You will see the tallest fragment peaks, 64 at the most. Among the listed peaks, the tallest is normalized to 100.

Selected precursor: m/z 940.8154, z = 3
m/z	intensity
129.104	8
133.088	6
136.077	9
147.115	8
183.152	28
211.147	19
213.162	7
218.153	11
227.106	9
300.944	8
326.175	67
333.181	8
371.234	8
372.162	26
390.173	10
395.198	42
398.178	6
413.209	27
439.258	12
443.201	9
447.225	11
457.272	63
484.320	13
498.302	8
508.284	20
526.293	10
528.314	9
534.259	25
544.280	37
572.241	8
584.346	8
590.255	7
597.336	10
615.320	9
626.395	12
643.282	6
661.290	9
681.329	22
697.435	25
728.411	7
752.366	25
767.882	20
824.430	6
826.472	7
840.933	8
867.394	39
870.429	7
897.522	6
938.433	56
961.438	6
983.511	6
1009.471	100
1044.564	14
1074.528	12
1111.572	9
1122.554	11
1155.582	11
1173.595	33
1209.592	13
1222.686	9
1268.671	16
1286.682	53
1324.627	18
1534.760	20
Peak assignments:
mz,ion
147.12,y(1)
218.15,y(2)
333.18,y(3)
447.23,y(4)
534.26,y(5)
681.33,y(6)
752.37,y(7)
867.39,y(8)
938.43,y(9)
1009.47,y(10)
1122.55,y(11)
1209.59,y(12)
1324.63,y(13)
1534.76,y(15)
767.88,y(15)++
824.43,y(16)++
390.17,b(3)
590.26,b(5)
661.29,b(6)
961.44,b(9)
1074.53,b(10)
1173.60,b(11)
1286.68,b(12)
129.10,y(1)-H2O
326.18,b(3)-CH4SO
372.16,b(3)-H2O
443.20,b(4)-H2O
572.24,b(5)-H2O
643.28,b(6)-H2O
1155.58,b(11)-H2O
1222.69,b(12)-CH4SO
1268.67,b(12)-H2O
840.93,b(16)-H2O++
183.15,int. LP-CO
211.15,int. LP
213.16,int. LV
413.21,int. PIDS
439.26,int. LPID
526.29,int. PIDSI
597.34,int. PIDSIA
Peptide matches: {"ELM[+15.9949]AEAGDKLVLPIDSIAADAFSNDAK": "99%"}
Modifications: oxidation on M3
Formula: C122H198N30O44S
Error: +12.2 ppm
Intensity explained: 70%
Cleavages seen: 20 of 26
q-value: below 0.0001
From protein: Phosphoglycerate kinase (pgk, A0A9Q3SV66)
Organism: Leuconostoc gasicomitatum
Observed mass: 2819.424 Da

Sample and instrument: Sample details: material: bacterial cells; medium: meat simulation medium; time: exponential growth phase. Digest: trypsin. Acquisition: HCD on Q Exactive HF-X.